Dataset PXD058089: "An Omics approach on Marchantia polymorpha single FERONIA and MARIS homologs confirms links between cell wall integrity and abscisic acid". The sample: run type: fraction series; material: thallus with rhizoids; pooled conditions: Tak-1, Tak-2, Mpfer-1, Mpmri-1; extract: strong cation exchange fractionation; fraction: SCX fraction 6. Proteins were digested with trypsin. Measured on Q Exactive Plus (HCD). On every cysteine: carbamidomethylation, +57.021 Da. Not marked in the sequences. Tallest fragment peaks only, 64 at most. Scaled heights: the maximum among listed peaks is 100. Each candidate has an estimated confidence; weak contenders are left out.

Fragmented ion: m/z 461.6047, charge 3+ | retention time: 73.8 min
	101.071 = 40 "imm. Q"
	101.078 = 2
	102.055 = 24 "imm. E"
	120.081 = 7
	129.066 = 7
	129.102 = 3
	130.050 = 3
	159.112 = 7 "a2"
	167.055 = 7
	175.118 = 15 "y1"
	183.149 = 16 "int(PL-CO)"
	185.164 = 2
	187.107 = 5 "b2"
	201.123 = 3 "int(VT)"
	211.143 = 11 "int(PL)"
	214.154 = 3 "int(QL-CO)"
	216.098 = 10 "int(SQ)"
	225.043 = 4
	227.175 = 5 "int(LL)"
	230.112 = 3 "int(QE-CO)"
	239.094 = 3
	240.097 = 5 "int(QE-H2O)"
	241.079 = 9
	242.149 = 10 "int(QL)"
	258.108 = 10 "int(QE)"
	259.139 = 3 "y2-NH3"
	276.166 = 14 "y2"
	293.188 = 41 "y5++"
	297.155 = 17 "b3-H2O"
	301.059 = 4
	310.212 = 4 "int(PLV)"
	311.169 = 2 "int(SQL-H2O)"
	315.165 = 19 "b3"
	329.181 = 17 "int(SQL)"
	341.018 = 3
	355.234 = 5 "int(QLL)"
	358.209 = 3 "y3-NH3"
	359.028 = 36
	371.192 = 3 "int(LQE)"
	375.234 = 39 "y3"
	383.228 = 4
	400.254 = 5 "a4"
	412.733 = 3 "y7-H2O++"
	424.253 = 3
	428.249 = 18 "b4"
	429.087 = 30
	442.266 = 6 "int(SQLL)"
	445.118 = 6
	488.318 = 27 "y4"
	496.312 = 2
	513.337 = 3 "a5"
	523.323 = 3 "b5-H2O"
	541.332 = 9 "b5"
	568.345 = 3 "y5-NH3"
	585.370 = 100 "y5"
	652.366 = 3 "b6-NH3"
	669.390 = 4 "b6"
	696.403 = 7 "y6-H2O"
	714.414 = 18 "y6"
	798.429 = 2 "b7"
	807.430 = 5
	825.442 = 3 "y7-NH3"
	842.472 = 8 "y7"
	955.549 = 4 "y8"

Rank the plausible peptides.
VSQLLQEPLVTR
Chance of being right: 99%

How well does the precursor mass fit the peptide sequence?
The calculated value is m/z 461.6049, and the resulting error is -0.5 ppm.

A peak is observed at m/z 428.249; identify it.
The ion observed at m/z 428.249 is b4. It represents the first 4 residues (VSQL), charge 1+.